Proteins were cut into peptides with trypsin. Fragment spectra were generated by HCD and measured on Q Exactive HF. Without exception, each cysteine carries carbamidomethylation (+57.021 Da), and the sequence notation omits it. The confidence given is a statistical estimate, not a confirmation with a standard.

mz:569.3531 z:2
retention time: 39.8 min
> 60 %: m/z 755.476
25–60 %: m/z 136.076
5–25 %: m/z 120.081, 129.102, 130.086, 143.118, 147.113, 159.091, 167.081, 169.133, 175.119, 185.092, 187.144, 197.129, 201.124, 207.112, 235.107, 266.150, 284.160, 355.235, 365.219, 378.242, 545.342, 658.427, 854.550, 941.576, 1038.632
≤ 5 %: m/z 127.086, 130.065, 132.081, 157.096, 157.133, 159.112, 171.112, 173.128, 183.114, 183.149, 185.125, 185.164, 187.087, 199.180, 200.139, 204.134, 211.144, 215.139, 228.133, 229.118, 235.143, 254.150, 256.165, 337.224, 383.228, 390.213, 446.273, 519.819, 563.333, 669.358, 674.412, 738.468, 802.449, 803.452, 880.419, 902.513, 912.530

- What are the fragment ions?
  - y1, 175.119
- y4, 446.273
- y5, 545.342
- y6, 658.427
- y7, 755.476
- y7^2, 378.242
- y8, 854.550
- y9, 941.576
- y10, 1038.632
- y10^2, 519.819
- b2, 197.129
- b3, 284.160
- b4, 383.228
- b3-H2O, 266.150
- b4-H2O, 365.219
- a2, 169.133
- a3, 256.165
- a4, 355.235
- PS-CO internal, 157.096
- PS-H2O internal, 167.081
- SL-CO internal, 173.128
- SL-H2O internal, 183.114
- PL-CO internal, 183.149
- PS internal, 185.092
- SL internal, 201.124
- PL internal, 211.144

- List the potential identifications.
  VPSVPLVSLAR (0.99)